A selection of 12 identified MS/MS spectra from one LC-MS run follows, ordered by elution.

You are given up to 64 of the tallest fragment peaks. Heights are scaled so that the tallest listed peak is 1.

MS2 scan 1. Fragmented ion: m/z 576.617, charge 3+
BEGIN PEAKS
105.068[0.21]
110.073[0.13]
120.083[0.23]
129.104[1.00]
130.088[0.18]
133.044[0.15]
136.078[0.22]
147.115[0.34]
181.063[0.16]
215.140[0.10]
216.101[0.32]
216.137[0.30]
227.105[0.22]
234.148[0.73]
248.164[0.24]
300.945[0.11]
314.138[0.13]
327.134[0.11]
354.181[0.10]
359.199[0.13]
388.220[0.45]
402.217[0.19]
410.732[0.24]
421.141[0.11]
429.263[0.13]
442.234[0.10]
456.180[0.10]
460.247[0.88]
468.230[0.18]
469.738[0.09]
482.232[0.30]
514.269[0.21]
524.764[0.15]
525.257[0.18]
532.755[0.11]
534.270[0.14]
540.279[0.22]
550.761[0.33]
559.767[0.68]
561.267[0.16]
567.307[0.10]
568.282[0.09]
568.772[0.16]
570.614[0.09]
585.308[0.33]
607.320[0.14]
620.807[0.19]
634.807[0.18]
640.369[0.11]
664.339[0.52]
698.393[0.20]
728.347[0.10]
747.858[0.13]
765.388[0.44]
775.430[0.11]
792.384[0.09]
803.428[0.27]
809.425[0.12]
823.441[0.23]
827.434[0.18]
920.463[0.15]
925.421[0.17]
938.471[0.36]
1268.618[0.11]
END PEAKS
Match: SGKRPGGYC(cam)TGFPESK (confident)
Chemical formula: C74H114N22O24S; Theoretical neutral mass: 1726.8097 Da
Fragment annotation: 120.08 is F immonium; 129.10 is y1-H2O; 130.09 is y1-NH3; 133.04 is C(cam) immonium; 136.08 is Y immonium; 147.12 is y1; 216.14 is y2-H2O; 227.11 is internal PE; 234.15 is y2; 314.14 is internal PES; 402.22 is b8^2; 429.26 is b4; 442.23 is y4-H2O; 460.25 is y4; 482.23 is b9^2; 532.76 is b10^2; 561.27 is b11^2; 570.61 is parent-H2O^3; 607.32 is y5; 634.81 is b12^2; 664.34 is y6; 728.35 is y13^2; 747.86 is b14^2; 765.39 is y7; 775.43 is a8; 803.43 is b8; 925.42 is y8

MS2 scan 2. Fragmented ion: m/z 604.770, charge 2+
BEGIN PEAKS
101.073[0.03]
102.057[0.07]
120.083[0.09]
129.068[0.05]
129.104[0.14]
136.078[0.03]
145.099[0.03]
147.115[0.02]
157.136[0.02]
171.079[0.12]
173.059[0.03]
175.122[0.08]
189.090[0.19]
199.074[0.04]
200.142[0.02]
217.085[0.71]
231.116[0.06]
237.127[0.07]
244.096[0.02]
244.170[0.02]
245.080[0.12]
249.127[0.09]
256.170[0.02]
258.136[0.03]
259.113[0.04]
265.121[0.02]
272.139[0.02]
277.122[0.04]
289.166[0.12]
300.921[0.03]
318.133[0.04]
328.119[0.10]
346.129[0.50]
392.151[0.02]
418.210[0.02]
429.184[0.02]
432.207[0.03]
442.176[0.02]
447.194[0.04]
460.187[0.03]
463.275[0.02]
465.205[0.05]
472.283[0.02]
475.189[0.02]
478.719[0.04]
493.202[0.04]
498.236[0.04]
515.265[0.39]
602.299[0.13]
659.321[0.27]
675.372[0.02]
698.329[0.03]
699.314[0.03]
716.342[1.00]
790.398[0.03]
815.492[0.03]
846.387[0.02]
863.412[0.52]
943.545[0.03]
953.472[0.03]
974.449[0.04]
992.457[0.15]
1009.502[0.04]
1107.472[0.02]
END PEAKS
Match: TDEFGGSPENR (confident)
Chemical formula: C49H73N15O21; Theoretical neutral mass: 1207.5105 Da
Fragment annotation: 102.06 is E immonium; 120.08 is F immonium; 175.12 is y1; 189.09 is a2; 199.07 is b2-H2O; 217.09 is b2; 244.10 is internal EN; 245.08 is internal DE; 249.13 is internal EF-CO; 259.11 is internal EF-H2O; 272.14 is y2-NH3; 277.12 is internal EF; 289.17 is y2; 318.13 is a3; 328.12 is b3-H2O; 346.13 is b3; 392.15 is internal DEF; 418.21 is y3; 432.21 is y8^2; 465.21 is a4; 475.19 is b4-H2O; 493.20 is b4; 498.24 is y4-NH3; 515.27 is y4; 602.30 is y5; 659.32 is y6; 698.33 is y7-H2O; 699.31 is y7-NH3; 716.34 is y7; 846.39 is y8-NH3; 863.41 is y8; 974.45 is y9-H2O; 992.46 is y9

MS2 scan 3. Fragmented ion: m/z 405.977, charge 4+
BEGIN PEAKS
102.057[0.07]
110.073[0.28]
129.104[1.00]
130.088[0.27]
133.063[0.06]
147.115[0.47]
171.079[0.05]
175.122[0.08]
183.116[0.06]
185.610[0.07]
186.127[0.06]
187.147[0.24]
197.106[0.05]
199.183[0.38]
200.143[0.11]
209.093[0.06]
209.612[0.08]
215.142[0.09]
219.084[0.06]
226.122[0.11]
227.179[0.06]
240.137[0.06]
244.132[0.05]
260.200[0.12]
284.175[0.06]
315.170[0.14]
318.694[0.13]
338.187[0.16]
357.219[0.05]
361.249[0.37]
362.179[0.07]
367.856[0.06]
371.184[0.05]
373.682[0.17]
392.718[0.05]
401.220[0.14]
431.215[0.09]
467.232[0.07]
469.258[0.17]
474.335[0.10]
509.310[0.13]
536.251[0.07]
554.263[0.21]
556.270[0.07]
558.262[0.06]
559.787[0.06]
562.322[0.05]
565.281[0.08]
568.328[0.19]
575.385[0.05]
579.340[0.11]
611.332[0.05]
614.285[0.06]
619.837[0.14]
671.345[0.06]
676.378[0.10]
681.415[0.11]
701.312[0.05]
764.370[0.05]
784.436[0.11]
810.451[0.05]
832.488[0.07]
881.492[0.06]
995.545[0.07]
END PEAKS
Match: AKDMGTGKEQTITIK (confident)
Chemical formula: C68H121N19O24S; Theoretical neutral mass: 1619.8553 Da; Taxon: Carnobacterium divergens
Fragment annotation: 102.06 is E immonium; 129.10 is y1-H2O; 130.09 is y1-NH3; 147.12 is y1; 183.12 is b2-NH3; 200.14 is b2; 260.20 is y2; 315.17 is b3; 361.25 is y3; 474.34 is y4; 509.31 is y9^2; 565.28 is b11-H2O^2; 575.39 is y5; 579.34 is y11-H2O^2; 832.49 is y7

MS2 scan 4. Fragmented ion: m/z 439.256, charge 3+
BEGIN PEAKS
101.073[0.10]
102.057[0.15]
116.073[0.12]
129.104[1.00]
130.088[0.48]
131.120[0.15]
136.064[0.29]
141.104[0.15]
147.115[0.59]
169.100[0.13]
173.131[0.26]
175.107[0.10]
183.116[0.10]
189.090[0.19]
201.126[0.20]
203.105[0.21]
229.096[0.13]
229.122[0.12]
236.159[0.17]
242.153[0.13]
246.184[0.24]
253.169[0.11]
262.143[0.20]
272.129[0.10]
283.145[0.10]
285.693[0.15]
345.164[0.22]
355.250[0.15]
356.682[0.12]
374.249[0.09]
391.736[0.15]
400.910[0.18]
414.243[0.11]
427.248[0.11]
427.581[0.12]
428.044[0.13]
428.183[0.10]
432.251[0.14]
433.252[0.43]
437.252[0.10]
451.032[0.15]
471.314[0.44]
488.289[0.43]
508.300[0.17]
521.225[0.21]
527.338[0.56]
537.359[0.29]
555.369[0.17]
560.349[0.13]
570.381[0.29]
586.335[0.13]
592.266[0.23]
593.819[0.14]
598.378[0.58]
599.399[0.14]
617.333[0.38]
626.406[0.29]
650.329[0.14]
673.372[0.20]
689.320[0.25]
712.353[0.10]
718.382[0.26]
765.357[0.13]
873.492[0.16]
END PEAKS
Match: IRVTGATENNLK (fairly confident)
Chemical formula: C55H98N18O19; Theoretical neutral mass: 1314.7256 Da; Taxon: Carnobacterium divergens
Fragment annotation: 102.06 is E immonium; 129.10 is y1-H2O; 130.09 is y1-NH3; 147.12 is y1; 253.17 is b2-NH3; 374.25 is y3; 433.25 is parent-H2O^3; 488.29 is y4; 527.34 is b5; 570.38 is a6; 598.38 is b6; 617.33 is y5; 718.38 is y6

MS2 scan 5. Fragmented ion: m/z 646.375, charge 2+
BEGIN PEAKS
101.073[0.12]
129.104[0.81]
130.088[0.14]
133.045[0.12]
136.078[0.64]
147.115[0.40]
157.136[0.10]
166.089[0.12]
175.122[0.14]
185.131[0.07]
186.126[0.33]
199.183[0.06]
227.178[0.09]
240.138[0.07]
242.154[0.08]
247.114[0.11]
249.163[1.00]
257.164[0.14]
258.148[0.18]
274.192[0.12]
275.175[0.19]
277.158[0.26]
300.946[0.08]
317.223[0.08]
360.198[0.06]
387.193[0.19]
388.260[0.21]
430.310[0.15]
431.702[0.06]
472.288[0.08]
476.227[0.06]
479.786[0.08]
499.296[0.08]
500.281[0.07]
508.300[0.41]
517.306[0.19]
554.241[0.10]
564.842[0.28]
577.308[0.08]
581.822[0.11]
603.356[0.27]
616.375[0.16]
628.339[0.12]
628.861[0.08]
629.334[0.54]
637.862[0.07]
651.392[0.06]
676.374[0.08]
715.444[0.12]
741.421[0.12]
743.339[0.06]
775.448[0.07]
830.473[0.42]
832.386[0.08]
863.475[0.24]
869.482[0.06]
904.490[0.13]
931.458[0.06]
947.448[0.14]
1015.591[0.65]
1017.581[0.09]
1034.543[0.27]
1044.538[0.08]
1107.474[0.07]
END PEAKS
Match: YLGKDVVELQK (confident)
Chemical formula: C59H98N14O18; Theoretical neutral mass: 1290.7184 Da; Taxon: Carnobacterium divergens
Fragment annotation: 101.07 is Q immonium; 129.10 is y1-H2O; 130.09 is y1-NH3; 136.08 is Y immonium; 147.12 is y1; 186.13 is internal GK; 242.15 is internal LQ; 249.16 is a2; 257.16 is y2-H2O; 258.15 is y2-NH3; 275.18 is y2; 277.16 is b2; 388.26 is y3; 479.79 is y8^2; 499.30 is y4-H2O; 500.28 is y4-NH3; 508.30 is y9^2; 517.31 is y4; 564.84 is y10^2; 577.31 is b5; 616.38 is y5; 637.86 is parent-NH3^2; 676.37 is b6; 715.44 is y6; 775.45 is b7; 830.47 is y7; 904.49 is b8; 1015.59 is y9; 1017.58 is b9

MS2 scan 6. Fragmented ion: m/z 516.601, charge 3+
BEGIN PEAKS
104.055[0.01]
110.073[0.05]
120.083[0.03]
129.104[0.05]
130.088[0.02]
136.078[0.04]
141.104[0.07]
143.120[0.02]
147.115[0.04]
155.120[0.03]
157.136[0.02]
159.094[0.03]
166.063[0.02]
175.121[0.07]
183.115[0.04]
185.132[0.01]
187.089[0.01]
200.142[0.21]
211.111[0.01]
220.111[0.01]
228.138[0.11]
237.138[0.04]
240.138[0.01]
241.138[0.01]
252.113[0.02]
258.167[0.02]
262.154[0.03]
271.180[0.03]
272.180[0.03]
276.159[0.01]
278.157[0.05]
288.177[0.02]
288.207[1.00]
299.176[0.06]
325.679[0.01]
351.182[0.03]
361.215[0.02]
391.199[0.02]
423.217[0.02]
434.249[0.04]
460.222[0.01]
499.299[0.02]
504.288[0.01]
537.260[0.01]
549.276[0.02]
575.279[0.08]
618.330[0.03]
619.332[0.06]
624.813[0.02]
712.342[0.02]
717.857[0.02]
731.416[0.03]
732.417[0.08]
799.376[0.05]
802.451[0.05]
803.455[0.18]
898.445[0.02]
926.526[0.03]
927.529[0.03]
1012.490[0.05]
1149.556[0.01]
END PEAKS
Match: IWVHNVSYDGVMK (confident)
Chemical formula: C71H106N18O19S; Theoretical neutral mass: 1546.7602 Da; Taxon: Carnobacterium divergens
Fragment annotation: 104.06 is M immonium; 110.07 is H immonium; 129.10 is y1-H2O; 130.09 is y1-NH3; 136.08 is Y immonium; 147.12 is y1; 159.09 is W immonium; 272.18 is a2; 278.16 is y2; 325.68 is b5^2; 434.25 is y4; 549.28 is y5; 575.28 is y10^2; 624.81 is y11^2; 712.34 is y6; 717.86 is y12^2; 731.42 is b6-H2O; 799.38 is y7; 898.45 is y8; 1012.49 is y9; 1149.56 is y10
Probably co-isolated: NLALNIESR (2+, m/z 515.30): 175.12 is y1; 228.14 is b2; 262.15 is y2; 299.18 is b3; 391.20 is y3; 504.29 is y4; 618.33 is y5; 802.45 is y7

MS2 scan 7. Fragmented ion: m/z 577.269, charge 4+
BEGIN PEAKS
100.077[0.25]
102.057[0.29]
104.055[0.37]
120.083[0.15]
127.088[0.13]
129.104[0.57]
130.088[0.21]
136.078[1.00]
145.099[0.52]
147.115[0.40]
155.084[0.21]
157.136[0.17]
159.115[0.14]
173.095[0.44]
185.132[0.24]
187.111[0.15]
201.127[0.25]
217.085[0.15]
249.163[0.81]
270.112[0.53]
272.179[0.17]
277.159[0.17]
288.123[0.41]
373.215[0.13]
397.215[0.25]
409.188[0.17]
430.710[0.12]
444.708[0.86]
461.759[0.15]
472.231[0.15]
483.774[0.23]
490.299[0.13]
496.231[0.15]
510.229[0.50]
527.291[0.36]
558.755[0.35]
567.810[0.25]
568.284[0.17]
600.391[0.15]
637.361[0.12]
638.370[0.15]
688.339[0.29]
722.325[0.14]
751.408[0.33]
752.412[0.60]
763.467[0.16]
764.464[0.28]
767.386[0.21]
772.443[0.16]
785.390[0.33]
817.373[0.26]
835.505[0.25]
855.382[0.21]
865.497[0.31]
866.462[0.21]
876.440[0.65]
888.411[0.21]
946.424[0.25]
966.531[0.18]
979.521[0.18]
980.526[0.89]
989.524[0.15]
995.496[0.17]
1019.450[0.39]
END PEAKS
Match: AHELHDNAMPMLEEYQSYK (fairly confident)
Chemical formula: C100H148N26O33S2; Theoretical neutral mass: 2305.0144 Da; Taxon: Carnobacterium divergens
Fragment annotation: 102.06 is E immonium; 104.06 is M immonium; 129.10 is y1-H2O; 130.09 is y1-NH3; 136.08 is Y immonium; 147.12 is y1; 397.22 is y3; 409.19 is b7^2; 444.71 is b8^2; 510.23 is b9^2; 558.76 is b10^2; 688.34 is y5; 817.37 is b7; 888.41 is b8; 946.42 is y7; 1019.45 is b9
Probably co-isolated: ATDINFTIEK (2+, m/z 576.31): 173.10 is b2; 288.12 is b3; 637.36 is y5; 751.41 is y6; 979.52 is y8

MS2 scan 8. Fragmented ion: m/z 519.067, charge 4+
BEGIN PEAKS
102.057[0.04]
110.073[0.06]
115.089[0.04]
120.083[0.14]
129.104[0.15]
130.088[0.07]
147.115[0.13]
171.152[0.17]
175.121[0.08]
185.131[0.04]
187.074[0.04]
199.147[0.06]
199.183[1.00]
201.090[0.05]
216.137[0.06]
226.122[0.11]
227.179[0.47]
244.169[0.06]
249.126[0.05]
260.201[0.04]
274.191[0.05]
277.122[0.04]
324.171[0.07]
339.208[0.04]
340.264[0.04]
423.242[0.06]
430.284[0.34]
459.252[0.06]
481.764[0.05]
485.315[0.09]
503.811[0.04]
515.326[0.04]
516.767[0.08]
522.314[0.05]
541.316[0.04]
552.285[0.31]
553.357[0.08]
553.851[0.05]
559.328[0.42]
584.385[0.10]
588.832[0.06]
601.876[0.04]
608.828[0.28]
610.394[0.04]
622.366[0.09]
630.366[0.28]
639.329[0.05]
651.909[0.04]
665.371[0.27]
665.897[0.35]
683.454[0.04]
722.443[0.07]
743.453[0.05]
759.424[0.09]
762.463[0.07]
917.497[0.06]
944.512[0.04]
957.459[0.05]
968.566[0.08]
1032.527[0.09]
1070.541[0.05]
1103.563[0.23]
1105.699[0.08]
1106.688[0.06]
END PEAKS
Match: SKLGVVVVSHVPQIAEGVVR (confident)
Chemical formula: C93H161N27O26; Theoretical neutral mass: 2072.2106 Da; Taxon: Carnobacterium divergens
Fragment annotation: 102.06 is E immonium; 110.07 is H immonium; 175.12 is y1; 216.14 is b2; 274.19 is y2; 324.17 is internal VSH; 339.21 is internal PQI; 423.24 is internal VVSH; 430.28 is y4; 485.32 is b5; 503.81 is b10^2; 541.32 is y5-H2O; 559.33 is y5; 584.39 is b6; 601.88 is b12^2; 630.37 is y6; 683.45 is b7; 722.44 is b14^2; 743.45 is y7; 968.57 is y9
Probably co-isolated: IIIIADSAHSFGAIK (3+, m/z 519.31): 147.12 is y1; 227.18 is b2; 260.20 is y2; 340.26 is b3; 622.37 is y6; 759.42 is y7; 917.50 is y9; 1032.53 is y10; 1103.56 is y11

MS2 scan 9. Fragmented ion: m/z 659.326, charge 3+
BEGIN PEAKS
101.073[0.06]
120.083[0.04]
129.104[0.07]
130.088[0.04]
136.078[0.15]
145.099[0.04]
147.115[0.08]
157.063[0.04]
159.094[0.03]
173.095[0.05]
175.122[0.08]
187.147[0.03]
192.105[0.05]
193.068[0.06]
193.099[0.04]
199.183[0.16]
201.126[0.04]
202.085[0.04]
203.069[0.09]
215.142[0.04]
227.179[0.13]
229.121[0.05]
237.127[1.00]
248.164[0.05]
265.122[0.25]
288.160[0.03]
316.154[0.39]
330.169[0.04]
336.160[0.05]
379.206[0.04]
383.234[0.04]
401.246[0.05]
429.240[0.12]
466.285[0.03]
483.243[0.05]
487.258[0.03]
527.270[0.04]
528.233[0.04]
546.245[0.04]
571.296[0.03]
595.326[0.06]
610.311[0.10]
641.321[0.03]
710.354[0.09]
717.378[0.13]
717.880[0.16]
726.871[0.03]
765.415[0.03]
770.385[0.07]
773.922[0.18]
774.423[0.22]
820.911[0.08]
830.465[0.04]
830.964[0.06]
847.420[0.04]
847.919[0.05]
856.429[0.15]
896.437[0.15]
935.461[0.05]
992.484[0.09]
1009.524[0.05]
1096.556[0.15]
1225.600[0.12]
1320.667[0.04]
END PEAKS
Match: TYATSNLESLWDEYKR (confident)
Chemical formula: C88H130N22O30; Theoretical neutral mass: 1974.9323 Da; Taxon: Carnobacterium divergens
Fragment annotation: 136.08 is Y immonium; 145.10 is internal AT-CO; 159.09 is W immonium; 173.10 is internal AT; 175.12 is y1; 201.13 is internal SL; 202.09 is internal SN; 237.13 is a2; 265.12 is b2; 330.17 is internal LES; 336.16 is b3; 466.29 is y3; 595.33 is y4; 710.35 is y5; 726.87 is y11^2; 770.39 is y12^2; 820.91 is y13^2; 847.42 is y14-H2O^2; 847.92 is y14-NH3^2; 856.43 is y14^2; 896.44 is y6; 1009.52 is y7; 1096.56 is y8; 1225.60 is y9; 1320.67 is y10-H2O

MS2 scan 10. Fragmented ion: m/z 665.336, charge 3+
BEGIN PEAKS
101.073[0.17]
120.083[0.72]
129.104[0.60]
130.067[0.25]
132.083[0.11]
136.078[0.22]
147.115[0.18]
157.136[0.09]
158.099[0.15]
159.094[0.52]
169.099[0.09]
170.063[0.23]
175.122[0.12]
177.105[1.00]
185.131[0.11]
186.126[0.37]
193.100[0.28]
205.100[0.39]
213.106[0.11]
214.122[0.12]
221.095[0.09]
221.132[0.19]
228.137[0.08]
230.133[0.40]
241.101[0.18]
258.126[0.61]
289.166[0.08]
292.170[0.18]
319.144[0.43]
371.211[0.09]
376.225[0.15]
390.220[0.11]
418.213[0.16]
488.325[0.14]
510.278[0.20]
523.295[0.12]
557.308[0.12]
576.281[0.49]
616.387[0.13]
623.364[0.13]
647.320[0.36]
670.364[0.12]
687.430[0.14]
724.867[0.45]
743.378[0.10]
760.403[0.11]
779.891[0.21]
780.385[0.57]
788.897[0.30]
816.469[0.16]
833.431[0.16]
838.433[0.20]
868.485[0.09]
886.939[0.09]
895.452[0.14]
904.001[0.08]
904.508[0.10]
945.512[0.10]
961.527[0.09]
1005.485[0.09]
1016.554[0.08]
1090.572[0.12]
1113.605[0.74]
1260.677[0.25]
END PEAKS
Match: GFNVQGSDVEKYFFTQK (confident)
Chemical formula: C92H132N22O28; Theoretical neutral mass: 1992.9581 Da; Taxon: Carnobacterium divergens
Fragment annotation: 101.07 is Q immonium; 120.08 is F immonium; 129.10 is y1-H2O; 136.08 is Y immonium; 147.12 is y1; 177.11 is a2; 205.10 is b2; 319.14 is b3; 376.23 is y3; 390.22 is a4; 418.21 is b4; 523.30 is y4; 670.36 is y5; 724.87 is y12^2; 779.89 is y13-H2O^2; 780.39 is y13-NH3^2; 788.90 is y13^2; 833.43 is y6; 838.43 is y14^2; 886.94 is y15-NH3^2; 895.45 is y15^2; 961.53 is y7; 1090.57 is y8
Probably co-isolated: WAIAYKFPAEEAQTIVR (3+, m/z 665.03): 175.12 is y1; 258.13 is b2; 371.21 is b3; 488.33 is y4; 616.39 is y5; 816.47 is y7; 945.51 is y8; 1016.55 is y9; 1113.61 is y10; 1260.68 is y11

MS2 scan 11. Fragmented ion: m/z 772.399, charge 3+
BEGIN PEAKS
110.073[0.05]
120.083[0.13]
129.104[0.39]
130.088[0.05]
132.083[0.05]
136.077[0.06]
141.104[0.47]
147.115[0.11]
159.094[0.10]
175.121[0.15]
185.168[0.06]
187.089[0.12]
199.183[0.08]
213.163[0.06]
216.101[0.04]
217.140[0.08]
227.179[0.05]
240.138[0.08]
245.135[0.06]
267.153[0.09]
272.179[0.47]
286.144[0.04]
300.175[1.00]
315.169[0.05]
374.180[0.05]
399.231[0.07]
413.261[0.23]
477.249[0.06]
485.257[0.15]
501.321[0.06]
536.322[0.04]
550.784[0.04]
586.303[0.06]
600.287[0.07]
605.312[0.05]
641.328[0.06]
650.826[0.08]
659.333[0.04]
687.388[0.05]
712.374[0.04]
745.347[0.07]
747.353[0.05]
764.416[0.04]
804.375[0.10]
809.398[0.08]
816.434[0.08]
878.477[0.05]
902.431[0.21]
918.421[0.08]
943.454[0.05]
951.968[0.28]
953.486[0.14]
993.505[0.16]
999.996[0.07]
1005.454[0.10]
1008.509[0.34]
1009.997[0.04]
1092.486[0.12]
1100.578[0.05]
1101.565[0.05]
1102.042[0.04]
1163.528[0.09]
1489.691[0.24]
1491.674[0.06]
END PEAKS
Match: IWIVGEKPTQASSNGFDFYR (confident)
Chemical formula: C107H155N27O31; Theoretical neutral mass: 2314.1382 Da
Fragment annotation: 120.08 is F immonium; 136.08 is Y immonium; 159.09 is W immonium; 175.12 is y1; 185.17 is internal IV-CO; 213.16 is internal IV; 272.18 is a2; 286.14 is internal VGE; 300.18 is b2; 315.17 is internal GEK; 374.18 is y5^2; 399.23 is internal IVGE; 413.26 is b3; 485.26 is y3; 600.29 is y4; 745.35 is y13^2; 747.35 is y5; 804.38 is y6; 809.40 is y14^2; 902.43 is y16^2; 918.42 is y7; 943.45 is y17-NH3^2; 951.97 is y17^2; 1000.00 is y18-NH3^2; 1005.45 is y8; 1008.51 is y18^2; 1092.49 is y9; 1163.53 is y10; 1489.69 is y13

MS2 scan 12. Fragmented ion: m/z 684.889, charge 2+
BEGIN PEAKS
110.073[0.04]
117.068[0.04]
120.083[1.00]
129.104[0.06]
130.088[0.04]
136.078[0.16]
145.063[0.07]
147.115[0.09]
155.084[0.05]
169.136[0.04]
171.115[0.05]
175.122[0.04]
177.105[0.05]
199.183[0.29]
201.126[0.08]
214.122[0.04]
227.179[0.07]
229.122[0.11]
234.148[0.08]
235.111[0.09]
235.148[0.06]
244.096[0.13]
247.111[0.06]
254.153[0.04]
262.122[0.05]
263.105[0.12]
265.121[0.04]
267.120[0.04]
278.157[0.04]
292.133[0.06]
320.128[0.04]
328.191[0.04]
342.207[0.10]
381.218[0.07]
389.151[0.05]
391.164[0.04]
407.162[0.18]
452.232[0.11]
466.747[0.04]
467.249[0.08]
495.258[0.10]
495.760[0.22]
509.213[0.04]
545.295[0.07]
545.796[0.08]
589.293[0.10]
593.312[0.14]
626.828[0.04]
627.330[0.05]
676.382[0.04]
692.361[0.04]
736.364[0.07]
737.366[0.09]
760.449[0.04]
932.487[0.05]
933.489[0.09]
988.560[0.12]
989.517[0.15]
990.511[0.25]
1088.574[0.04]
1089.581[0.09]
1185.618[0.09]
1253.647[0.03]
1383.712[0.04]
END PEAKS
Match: RLTFLELDFSK (fairly confident)
Chemical formula: C64H101N15O18; Theoretical neutral mass: 1367.7449 Da; Taxon: Carnobacterium divergens
Fragment annotation: 120.08 is F immonium; 129.10 is y1-H2O; 130.09 is y1-NH3; 147.12 is y1; 234.15 is y2; 381.22 is y3; 676.38 is parent-NH3^2; 760.45 is b6; 988.56 is b8
Probably co-isolated: SGFDFNEYVGPVFHGGYR (3+, m/z 683.33): 145.06 is b2; 175.12 is y1; 292.13 is b3; 407.16 is b4; 452.23 is y4; 589.29 is y5; 736.36 is y6; 932.49 is y8; 1088.57 is y10

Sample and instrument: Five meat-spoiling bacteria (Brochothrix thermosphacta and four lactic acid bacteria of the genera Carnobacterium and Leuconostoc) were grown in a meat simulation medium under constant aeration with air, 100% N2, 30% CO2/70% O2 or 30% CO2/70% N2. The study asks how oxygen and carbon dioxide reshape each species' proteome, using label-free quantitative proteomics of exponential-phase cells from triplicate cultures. Experimental condition: material: bacterial cells; medium: meat simulation medium; time: exponential growth phase. The enzyme used for digestion was trypsin. Instrument and fragmentation method: Q Exactive HF-X, HCD.